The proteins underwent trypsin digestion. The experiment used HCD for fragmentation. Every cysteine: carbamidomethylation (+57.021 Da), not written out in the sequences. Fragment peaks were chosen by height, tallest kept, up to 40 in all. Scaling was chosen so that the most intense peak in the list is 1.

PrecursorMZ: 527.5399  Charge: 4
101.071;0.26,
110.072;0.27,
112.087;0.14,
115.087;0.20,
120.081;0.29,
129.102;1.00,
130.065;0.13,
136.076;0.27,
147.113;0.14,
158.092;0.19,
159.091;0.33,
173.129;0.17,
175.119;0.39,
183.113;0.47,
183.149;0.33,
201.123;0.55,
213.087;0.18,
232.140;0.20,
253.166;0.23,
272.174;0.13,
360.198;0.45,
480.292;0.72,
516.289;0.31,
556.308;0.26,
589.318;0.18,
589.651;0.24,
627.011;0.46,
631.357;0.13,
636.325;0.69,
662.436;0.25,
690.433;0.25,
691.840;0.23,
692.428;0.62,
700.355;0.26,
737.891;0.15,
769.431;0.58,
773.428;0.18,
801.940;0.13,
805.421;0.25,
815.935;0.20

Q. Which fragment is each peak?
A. {"y1 +R": 175.119, "y2 +G": 232.140, "y3 +Q": 360.198, "y5 +GV": 516.289, "y8 +PGV": 769.431, "y10(2+) +WR": 556.308, "y11(2+) +C": 636.325, "y12(2+) +Q": 700.355, "y14(2+) +PL": 805.421, "y15(3+) +R": 589.318, "y16(3+) +L": 627.011, "y1-17": 158.092, "y12-17(2+)": 691.840, "b4-18": 480.292, "b6-18": 690.433, "b12-18(2+)": 737.891, "b14-18(2+)": 815.935, "a2": 201.123, "imm. Q": 101.071, "imm. R-17": 112.087, "imm. W": 159.091, "y15(3+) M+1": 589.651}

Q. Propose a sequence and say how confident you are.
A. EVLRPLQCWRPGVGVQGR, probability 99%

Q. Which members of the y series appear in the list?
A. y1, y2, y3, y5, y8, y10, y11, y12, y14, y15 and y16.

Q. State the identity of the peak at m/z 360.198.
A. The m/z 360.198 peak is y3, meaning the last 3 residues (QGR), charge 1+.